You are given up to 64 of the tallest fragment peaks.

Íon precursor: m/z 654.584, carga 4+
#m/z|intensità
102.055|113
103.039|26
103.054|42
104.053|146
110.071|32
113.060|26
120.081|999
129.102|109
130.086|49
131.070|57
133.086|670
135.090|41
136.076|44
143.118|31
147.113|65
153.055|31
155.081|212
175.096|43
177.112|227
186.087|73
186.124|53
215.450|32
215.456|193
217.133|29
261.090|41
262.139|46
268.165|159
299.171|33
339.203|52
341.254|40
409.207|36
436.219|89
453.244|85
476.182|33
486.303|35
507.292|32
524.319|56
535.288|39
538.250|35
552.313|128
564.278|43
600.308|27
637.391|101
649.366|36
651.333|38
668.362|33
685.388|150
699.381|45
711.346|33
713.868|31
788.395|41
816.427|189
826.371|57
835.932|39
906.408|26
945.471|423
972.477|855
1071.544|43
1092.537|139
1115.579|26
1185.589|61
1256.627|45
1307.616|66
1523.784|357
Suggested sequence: KLVETNMEFPGLANVPSHLEFDK
P(correct): 0.99
Chemical formula: C118H183N29O36S | Calculated monoisotopic mass: 2614.3101 Da | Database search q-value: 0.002 | Neutral mass: 2614.307 Da | Residues the ladder does not order: K1-V3, E4-N6, G11-L12, P16-S17
Annotation:
147.11	y1
262.14	y2
409.21	y3
538.25	y4
651.33	y5
788.40	y6
972.48	y8
1071.54	y9
1185.59	y10
1256.63	y11
713.87	y13^2
1523.78	y14
835.93	y15^2
341.25	b3
685.39	b6
816.43	b7
945.47	b8
1092.54	b9
129.10	y1-H2O
130.09	y1-NH3
668.36	b6-NH3
155.08	internal-PG
186.09	internal-AN
261.09	internal-ME
268.17	internal-PGL
299.17	internal-LAN
339.20	internal-PGLA
453.24	internal-PGLAN
476.18	internal-ETNM
552.31	internal-PGLANV
564.28	internal-PSHLE
711.35	internal-PSHLEF
102.06	Imm-E
104.05	Imm-M
110.07	Imm-H
120.08	Imm-F

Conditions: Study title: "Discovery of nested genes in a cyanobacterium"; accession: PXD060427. Organism(s): Synechocystis sp. PCC 6803. Conditions of this sample: strain: PCC 6803 wild type; material: cells; genotype: wild type carrying rhamnose-inducible FLAG-tagged protein plasmid; medium: CD medium, high-density cultivation; time: 24 h after rhamnose induction; extract: anti-FLAG co-immunoprecipitation eluate. The protein sample was treated with trypsin for digestion. The instrument used was Q Exactive HF. Fragments with a clear isotope pattern were recalculated as singly charged ions.